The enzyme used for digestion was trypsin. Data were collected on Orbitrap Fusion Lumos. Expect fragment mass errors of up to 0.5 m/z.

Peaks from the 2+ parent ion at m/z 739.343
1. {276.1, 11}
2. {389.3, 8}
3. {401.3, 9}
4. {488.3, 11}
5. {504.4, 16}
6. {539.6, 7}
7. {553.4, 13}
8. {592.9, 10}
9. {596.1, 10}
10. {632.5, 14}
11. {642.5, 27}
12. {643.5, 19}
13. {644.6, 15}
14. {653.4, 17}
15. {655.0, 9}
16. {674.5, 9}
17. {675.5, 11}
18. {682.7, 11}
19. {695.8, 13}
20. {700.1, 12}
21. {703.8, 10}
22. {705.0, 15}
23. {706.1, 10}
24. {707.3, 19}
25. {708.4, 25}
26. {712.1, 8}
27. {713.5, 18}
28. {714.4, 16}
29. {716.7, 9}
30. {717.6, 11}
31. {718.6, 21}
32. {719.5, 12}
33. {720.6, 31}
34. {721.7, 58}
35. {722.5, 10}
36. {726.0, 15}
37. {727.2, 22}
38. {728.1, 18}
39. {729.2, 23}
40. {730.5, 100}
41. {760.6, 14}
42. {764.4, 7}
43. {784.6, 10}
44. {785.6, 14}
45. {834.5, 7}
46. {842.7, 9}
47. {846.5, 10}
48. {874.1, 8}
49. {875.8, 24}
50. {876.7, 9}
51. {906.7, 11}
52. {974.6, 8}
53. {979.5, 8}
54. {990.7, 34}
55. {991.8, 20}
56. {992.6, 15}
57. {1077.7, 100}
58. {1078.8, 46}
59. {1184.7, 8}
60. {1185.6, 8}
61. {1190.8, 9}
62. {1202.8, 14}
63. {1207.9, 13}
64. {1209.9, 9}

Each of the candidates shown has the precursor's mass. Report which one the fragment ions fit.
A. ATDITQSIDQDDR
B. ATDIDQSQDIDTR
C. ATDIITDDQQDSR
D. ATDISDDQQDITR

D, peptide ATDISDDQQDITR.

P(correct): 99%
Fragment assignments:
1077.7	y9
730.5	precursor-H2O^2
1078.8	y9 iso1
990.7	y8
875.8	y7
718.6	b7
991.8	y8 iso1
504.4	y4
760.6	y6
632.5	y5
1202.8	b11
719.5	b7 iso1
488.3	b5
596.1	y10^2
846.5	b8
401.3	b4
1190.8	y10
876.7	y7 iso1
389.3	y3
974.6	b9
1184.7	b11-H2O
539.6	y9^2